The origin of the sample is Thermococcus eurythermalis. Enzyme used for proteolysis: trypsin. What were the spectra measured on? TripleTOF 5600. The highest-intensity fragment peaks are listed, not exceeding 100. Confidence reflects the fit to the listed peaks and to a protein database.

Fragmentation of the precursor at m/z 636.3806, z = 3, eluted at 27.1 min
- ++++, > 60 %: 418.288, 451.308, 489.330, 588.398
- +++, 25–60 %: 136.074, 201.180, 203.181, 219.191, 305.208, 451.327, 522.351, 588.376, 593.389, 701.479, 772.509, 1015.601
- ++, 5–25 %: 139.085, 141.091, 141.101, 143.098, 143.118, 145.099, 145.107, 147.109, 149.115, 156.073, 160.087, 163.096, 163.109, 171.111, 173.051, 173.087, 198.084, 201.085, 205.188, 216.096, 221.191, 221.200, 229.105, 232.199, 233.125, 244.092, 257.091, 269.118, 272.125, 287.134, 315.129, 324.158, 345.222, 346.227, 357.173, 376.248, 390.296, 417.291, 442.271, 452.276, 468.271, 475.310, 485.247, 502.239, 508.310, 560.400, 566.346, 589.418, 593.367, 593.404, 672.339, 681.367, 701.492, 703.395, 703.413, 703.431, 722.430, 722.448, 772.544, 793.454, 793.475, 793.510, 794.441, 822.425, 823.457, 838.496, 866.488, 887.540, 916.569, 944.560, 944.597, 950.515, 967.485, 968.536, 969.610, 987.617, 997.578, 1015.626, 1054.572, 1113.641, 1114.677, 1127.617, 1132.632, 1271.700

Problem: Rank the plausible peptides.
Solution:
- [iTRAQ8plex]-IAVIADGAVAEAAK[iTRAQ8plex] | almost certain

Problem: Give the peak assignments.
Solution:
b(3)+	588.398
b(2)+	489.330
y(1)+	451.308
b(1)+	418.288
b(8)+	1015.601
y(2)+	522.351
b(5)+	772.509
cleaved tag	305.208
y(3)+	593.389
y(5)+	793.475
b(7)+	944.560
ADG internal	244.092
y(4)+	722.430
ADGA internal	315.129
b(6)+	887.540
a(3)+	560.400
a(1)+	390.296
b(8)-H2O+	997.578
b(4)+	701.492
a(7)+	916.569
IADG internal	357.173
AEA internal	272.125
b(9)+	1114.677

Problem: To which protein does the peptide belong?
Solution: Large ribosomal subunit protein uL1 (rpl1, A0A097QTR0), residues 62 to 75.

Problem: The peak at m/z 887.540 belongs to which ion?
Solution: The peak at m/z 887.540 comes from b(6)+, that is, the first 6 residues (IAVIAD), charge 1+.

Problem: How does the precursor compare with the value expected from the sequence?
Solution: The mass error is -7.8 ppm, as the calculated m/z is 636.3856.

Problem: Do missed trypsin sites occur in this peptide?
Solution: Zero.